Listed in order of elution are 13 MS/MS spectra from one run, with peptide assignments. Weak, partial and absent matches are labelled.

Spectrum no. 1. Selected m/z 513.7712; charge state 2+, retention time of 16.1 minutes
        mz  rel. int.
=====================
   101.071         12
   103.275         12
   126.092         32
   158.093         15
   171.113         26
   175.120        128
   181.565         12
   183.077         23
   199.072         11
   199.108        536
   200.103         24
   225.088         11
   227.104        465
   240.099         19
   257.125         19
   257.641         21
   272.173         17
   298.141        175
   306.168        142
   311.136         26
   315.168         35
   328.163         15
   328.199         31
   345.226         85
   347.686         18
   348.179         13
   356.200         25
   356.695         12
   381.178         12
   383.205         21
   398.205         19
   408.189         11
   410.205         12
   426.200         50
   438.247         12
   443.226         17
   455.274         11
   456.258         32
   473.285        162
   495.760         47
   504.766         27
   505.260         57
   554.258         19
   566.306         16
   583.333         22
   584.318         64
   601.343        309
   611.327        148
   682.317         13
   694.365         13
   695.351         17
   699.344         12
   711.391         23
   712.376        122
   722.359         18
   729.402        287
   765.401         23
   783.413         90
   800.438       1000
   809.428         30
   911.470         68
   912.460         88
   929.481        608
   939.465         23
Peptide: PEAQQQK(ac)R - very strong
Explained peaks:
y1+	175.12
y2+	345.23
y3+	473.29
y4+	601.34
y5+	729.40
y6+	800.44
y7+	929.48
b2+	227.10
b3+	298.14
b4+	426.20
b5+	554.26
b6+	682.32
y1-NH3+	158.09
y2-NH3+	328.20
y3-H2O+	455.27
y3-NH3+	456.26
y4-H2O+	583.33
y4-NH3+	584.32
y5-NH3+	712.38
y5-NH3++	356.70
y6-NH3+	783.41
y7-H2O+	911.47
y7-NH3+	912.46
b4-H2O+	408.19
a2+	199.11
a4+	398.21
prec-H2O++	504.77
prec-NH3++	505.26
int AQ	200.10
int QQ	257.13
int AQQ	328.16
imm. Q	101.07
imm. K(ac)-NH3	126.09

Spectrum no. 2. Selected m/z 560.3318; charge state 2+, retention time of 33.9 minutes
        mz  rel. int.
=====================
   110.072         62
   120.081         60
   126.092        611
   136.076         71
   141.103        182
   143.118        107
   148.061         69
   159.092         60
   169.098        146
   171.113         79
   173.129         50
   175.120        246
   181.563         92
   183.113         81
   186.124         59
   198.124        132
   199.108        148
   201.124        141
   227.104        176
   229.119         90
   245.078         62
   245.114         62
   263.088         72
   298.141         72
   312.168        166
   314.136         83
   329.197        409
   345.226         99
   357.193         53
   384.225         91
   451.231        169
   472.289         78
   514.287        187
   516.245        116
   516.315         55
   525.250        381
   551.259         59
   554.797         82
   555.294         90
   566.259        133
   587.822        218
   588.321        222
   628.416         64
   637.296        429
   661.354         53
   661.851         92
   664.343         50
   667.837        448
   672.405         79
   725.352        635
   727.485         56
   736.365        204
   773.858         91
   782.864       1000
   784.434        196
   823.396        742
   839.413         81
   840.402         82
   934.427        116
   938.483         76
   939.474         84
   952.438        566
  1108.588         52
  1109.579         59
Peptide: QTYVK(ac)IK(ac)R - very weak
Explained peaks:
y1+	175.12
y2+	345.23
y4+	628.42
y5+	727.49
imm. K(ac)-NH3	126.09
imm. Y	136.08
imm. K(ac)	143.12

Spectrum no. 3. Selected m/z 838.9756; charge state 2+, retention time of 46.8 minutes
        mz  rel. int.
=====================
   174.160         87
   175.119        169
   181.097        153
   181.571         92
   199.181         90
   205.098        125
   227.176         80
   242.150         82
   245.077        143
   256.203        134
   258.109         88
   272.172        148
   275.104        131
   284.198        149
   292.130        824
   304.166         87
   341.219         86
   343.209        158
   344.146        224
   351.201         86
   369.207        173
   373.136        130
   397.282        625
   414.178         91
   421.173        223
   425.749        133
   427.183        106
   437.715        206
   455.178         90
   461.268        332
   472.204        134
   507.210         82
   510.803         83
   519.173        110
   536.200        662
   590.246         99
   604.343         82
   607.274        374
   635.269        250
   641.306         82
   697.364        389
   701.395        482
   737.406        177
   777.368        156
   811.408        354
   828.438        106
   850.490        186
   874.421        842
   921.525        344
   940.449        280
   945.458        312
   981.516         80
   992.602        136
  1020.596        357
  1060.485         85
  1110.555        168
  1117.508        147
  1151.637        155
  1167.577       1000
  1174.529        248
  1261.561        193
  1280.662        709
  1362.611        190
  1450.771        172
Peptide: ILK(ac)LGK(ac)ENPQEAPR - strong
Explained peaks:
y1+	175.12
y2+	272.17
y3+	343.21
y6+	697.36
y7+	811.41
y8+	940.45
y9+	1110.56
y10+	1167.58
y11+	1280.66
y12+	1450.77
b2+	227.18
b3+	397.28
a2+	199.18
int K(ac)LG	341.22

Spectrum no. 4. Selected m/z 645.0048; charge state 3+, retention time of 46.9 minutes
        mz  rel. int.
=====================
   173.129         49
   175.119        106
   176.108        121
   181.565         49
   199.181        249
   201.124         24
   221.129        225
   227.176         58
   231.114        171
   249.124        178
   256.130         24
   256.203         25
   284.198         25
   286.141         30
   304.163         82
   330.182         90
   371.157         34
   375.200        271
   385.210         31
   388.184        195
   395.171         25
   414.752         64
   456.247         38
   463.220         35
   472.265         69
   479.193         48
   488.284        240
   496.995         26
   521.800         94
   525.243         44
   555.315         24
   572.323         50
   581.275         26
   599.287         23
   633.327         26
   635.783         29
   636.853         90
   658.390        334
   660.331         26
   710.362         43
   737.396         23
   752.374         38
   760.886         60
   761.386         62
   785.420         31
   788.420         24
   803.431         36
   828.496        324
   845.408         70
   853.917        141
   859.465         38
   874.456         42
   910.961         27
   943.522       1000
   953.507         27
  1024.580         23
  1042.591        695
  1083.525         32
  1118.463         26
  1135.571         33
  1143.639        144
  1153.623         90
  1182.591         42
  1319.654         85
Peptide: IIGETGGK(ac)NFHLVHPSAN - very strong
Explained peaks:
y4+	388.18
y5+	525.24
y7+	737.40
y8+	874.46
y10+	1135.57
y13++	710.36
y14++	760.89
y16++	853.92
b2+	227.18
b3+	284.20
y4-NH3+	371.16
y14-NH3++	752.37
y16-NH3++	845.41
a2+	199.18
a3+	256.20
y14++ isotope	761.39

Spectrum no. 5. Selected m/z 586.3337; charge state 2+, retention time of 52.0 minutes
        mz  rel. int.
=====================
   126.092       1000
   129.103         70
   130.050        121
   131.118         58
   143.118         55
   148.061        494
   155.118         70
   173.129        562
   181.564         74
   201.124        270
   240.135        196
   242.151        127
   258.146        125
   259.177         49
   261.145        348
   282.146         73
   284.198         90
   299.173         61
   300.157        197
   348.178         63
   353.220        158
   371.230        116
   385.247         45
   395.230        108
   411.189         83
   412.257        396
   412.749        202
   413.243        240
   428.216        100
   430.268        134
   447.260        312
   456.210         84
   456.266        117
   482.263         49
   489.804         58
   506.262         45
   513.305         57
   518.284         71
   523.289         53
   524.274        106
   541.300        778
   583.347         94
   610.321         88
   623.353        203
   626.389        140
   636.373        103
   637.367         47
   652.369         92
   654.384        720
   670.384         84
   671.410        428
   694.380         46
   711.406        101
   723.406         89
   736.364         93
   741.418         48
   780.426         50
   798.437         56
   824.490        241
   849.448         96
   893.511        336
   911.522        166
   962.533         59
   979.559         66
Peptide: LQK(ac)EIK(ac)SIE - strong
Explained peaks:
y1+	148.06
y2+	261.15
y3+	348.18
y4+	518.28
b2+	242.15
b3+	412.26
b4+	541.30
b5+	654.38
b6+	824.49
b6++	412.75
b7+	911.52
b7++	456.27
y1-H2O+	130.05
b3-NH3+	395.23
b4-H2O+	523.29
b4-NH3+	524.27
b5-H2O+	636.37
b7-H2O+	893.51
b7-H2O++	447.26
a4+	513.31
a5+	626.39
int SI-CO	173.13
int SI	201.12
int K(ac)S-H2O	240.14
int K(ac)S	258.15
int K(ac)E-H2O	282.15
int IK(ac)	284.20
int QK(ac)	299.17
int K(ac)E	300.16
int IK(ac)S-H2O	353.22
int IK(ac)S	371.23
int K(ac)EI	413.24
int QK(ac)E	428.22
int K(ac)EIK(ac)	583.35
imm. K(ac)-NH3	126.09
imm. K(ac)	143.12

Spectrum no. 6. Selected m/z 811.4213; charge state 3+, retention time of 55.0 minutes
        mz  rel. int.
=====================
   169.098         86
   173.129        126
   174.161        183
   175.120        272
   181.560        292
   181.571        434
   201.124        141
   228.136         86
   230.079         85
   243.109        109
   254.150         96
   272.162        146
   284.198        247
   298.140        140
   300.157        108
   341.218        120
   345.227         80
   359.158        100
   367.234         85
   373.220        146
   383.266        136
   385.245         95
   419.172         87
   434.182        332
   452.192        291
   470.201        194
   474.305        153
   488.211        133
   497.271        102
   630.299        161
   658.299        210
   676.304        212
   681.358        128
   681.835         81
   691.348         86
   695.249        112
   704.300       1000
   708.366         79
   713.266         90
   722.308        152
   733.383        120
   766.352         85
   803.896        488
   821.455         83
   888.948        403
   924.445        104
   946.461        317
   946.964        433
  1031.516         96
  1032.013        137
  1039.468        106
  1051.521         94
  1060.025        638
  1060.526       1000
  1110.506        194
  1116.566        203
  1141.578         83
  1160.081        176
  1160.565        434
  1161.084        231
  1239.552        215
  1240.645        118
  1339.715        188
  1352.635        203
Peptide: LSIGK(ac)DK(ac)PFREENTGSDSLVR - strong
Explained peaks:
y1+	175.12
y4+	474.31
y7+	733.38
y12++	681.84
y14++	803.90
y15++	888.95
y16++	946.46
y17++	1031.52
y18++	1060.03
y19++	1116.57
y20++	1160.08
b2+	201.12
y18-NH3++	1051.52
a2+	173.13
int IGK(ac)	341.22
y16++ isotope	946.96
y17++ isotope	1032.01
y18++ isotope	1060.53

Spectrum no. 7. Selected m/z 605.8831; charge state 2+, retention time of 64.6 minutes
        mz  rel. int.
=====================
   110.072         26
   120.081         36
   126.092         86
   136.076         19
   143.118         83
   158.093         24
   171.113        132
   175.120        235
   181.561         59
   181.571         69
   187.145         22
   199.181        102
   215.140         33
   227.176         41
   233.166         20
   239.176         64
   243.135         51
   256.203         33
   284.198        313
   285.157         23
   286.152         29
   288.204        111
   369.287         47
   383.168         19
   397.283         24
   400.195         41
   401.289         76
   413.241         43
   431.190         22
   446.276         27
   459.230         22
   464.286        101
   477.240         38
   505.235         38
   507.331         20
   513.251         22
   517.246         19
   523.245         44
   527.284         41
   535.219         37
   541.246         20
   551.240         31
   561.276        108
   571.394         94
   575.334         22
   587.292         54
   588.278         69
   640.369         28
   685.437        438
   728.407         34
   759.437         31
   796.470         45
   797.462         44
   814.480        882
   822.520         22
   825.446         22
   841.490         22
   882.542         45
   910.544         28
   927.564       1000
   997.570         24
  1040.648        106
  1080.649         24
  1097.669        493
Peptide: IGILENK(ac)IIR - very strong
Explained peaks:
y1+	175.12
y2+	288.20
y3+	401.29
y4+	571.39
y5+	685.44
y6+	814.48
y7+	927.56
y7++	464.29
y8+	1040.65
y9+	1097.67
b2+	171.11
b3+	284.20
b4+	397.28
b6+	640.37
y1-NH3+	158.09
y6-H2O+	796.47
y6-NH3+	797.46
y7-NH3+	910.54
y9-NH3+	1080.65
a2+	143.12
a3+	256.20
a4+	369.29
int IL-CO	199.18
int LE-CO	215.14
int IL	227.18
int LE	243.14
int NK(ac)	285.16
int GILE	413.24
int LENK(ac)	527.28
imm. K(ac)-NH3	126.09

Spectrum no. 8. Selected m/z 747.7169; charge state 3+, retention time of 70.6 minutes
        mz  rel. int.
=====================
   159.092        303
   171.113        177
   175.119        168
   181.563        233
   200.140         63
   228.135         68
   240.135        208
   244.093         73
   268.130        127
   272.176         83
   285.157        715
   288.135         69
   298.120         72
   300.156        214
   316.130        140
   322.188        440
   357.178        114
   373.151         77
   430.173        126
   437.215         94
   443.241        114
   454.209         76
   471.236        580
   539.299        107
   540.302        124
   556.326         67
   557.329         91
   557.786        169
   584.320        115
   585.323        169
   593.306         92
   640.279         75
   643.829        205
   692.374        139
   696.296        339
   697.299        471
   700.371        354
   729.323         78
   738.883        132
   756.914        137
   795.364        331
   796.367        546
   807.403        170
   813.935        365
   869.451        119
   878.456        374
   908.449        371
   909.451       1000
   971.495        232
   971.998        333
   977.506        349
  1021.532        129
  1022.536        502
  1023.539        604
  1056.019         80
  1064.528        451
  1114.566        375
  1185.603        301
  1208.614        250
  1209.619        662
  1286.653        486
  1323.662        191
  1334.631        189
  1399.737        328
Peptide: IGEWENIITAHK(ac)DEK(ac)FAR - strong
Explained peaks:
y1+	175.12
y5+	692.37
y6+	807.40
y7+	977.51
y8+	1114.57
y8++	557.79
y9+	1185.60
y9++	593.31
y10+	1286.65
y10++	643.83
y11+	1399.74
y11++	700.37
y12++	756.91
y13++	813.94
y14++	878.46
y15++	971.50
y17++	1064.53
b2+	171.11
b3+	300.16
b6+	729.32
y14-H2O++	869.45
y17-NH3++	1056.02
int ENI	357.18
int GEW	373.15
int WEN	430.17
imm. W	159.09
y15++ isotope	972.00

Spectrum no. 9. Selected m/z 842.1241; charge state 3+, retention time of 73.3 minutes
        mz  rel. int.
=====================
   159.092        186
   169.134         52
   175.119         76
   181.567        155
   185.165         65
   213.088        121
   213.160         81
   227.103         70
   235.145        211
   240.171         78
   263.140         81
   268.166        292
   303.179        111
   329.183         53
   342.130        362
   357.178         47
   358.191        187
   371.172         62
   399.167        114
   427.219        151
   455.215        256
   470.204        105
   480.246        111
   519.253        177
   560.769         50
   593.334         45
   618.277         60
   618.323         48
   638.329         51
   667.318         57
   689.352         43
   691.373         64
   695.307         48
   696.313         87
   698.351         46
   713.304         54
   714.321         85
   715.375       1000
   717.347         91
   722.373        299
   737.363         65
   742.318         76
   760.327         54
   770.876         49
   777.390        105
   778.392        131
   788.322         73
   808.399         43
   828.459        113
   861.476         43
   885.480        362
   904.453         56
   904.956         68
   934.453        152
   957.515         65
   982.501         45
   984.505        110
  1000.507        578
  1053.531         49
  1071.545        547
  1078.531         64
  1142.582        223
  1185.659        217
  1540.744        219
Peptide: VLVYSPAFYEK(ac)PNLK(ac)K(ac)GTSTR - very weak
Explained peaks:
y1+	175.12
y6+	691.37
y7+	861.48
y10+	1185.66
y10++	593.33
b2+	213.16
a2+	185.17

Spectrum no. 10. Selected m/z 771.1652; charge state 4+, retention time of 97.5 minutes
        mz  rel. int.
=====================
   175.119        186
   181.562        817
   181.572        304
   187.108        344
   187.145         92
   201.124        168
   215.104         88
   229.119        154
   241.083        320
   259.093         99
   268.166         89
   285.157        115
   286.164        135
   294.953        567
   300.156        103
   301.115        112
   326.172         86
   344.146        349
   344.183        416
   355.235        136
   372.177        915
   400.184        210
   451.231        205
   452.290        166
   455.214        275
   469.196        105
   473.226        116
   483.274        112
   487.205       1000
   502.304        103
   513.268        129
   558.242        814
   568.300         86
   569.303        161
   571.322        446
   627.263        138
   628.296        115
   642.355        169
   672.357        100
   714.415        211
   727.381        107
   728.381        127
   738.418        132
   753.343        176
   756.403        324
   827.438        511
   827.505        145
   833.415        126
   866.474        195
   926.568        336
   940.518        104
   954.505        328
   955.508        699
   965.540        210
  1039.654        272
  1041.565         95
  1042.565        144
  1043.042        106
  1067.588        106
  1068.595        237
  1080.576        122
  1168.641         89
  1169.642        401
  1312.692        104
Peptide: DVPALK(ac)SQAQVYQSIVEAATLANAPK(ac)ER - very weak
Explained peaks:
y1+	175.12
y4+	571.32
y4++	286.16
y5+	642.36
y6+	756.40
y7+	827.44
y8+	940.52
y9+	1041.57
y12+	1312.69
b2+	215.10
b10+	1080.58
b13-NH3++	727.38
a2+	187.11

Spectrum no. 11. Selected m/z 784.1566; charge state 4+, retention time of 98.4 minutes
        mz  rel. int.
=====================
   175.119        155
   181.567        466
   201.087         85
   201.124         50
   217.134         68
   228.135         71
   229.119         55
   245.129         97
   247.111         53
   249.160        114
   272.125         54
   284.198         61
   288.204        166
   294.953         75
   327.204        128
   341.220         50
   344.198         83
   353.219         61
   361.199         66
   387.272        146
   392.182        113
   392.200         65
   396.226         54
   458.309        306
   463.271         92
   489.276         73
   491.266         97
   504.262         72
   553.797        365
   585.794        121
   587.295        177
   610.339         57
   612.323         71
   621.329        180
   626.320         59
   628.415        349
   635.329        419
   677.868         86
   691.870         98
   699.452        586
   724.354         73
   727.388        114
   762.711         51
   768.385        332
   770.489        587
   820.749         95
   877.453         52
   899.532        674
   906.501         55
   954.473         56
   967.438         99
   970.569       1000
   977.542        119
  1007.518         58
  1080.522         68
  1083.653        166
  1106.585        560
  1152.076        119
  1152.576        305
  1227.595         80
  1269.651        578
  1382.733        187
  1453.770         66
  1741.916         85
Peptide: LDYIK(ac)GVPQK(ac)LHAMEVFLNEHPEWR - weak
Explained peaks:
y1+	175.12
y2+	361.20
y4+	587.30
y5+	724.35
y7+	967.44
y8+	1080.52
y9+	1227.60
y15++	954.47
y18++	1152.08
y18+++	768.39
y24+++	1007.52
b2+	229.12
b3+	392.18
a2+	201.12
y18++ isotope	1152.58

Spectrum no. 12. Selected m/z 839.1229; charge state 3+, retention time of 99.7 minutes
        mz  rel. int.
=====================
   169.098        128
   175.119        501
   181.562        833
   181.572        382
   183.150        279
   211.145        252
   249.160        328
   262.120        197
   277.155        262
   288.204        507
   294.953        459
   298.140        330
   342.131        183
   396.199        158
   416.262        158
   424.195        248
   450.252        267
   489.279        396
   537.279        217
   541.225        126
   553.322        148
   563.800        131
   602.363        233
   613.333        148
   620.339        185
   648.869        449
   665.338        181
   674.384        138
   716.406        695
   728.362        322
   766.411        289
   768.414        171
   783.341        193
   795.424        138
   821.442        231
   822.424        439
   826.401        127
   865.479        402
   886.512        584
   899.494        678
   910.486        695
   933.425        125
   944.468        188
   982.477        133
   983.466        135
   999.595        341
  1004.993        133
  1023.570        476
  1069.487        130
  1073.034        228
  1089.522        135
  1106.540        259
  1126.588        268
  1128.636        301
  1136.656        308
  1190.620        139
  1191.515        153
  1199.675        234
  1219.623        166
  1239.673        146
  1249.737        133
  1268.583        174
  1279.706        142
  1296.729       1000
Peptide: LYLN(deam)GNSLTELPAEIK(ac)NLSNLR - moderate; alternatively LYLNGN(deam)SLTELPAEIK(ac)NLSNLR - very weak
Explained peaks for the first candidate:
y1+	175.12
y2+	288.20
y4+	489.28
y5+	602.36
y6+	716.41
y7+	886.51
y8+	999.60
y9+	1128.64
y10+	1199.68
y11+	1296.73
y11++	648.87
b2+	277.16
b10+	1106.54
b11+	1219.62
y11-NH3+	1279.71
a2+	249.16
int PAE	298.14

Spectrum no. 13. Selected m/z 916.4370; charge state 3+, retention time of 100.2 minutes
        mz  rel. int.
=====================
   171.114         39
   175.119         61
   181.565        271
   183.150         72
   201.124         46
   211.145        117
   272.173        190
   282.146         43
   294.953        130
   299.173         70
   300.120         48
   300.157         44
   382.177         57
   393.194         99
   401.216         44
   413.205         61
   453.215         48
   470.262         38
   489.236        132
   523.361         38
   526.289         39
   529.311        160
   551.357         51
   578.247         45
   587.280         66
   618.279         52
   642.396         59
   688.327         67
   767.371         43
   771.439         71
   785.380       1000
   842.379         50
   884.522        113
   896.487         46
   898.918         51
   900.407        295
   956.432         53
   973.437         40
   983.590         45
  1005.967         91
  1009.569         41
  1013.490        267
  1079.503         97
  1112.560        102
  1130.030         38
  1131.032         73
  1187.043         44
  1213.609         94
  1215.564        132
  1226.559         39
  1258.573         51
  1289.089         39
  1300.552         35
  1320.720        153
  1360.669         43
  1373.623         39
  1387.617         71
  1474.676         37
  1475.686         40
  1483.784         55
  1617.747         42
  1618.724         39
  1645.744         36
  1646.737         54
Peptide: GLFGNTFVDLGDEFTVLDPTGEEPR with a sodium ion in place of a proton (+21.982 Da); the site is not settled - strong
Explained peaks:
y1+	175.12
y2+	272.17
y3+	401.22
y5+	587.28
y6+	688.33
y7+	785.38
y7++	393.19
y8+	900.41
y9+	1013.49
y10+	1112.56
y11+	1213.61
y12+	1360.67
y15++	842.38
y16++	898.92
y17++	956.43
y18++	1005.97
y19++	1079.50
y20++	1130.03
y21++	1187.04
y22++	1215.56
y23++	1289.09
b2+	171.11
b12+	1258.57
b13+	1387.62
y7-H2O+	767.37
int TV	201.12

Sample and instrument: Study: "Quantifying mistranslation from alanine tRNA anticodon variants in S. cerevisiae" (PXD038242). Material from Saccharomyces cerevisiae was analysed. Recorded for this sample: material: cells; medium: medium lacking leucine and uracil. Proteolytic enzyme: trypsin. Fragmentation was carried out by HCD, with Orbitrap Eclipse as the instrument.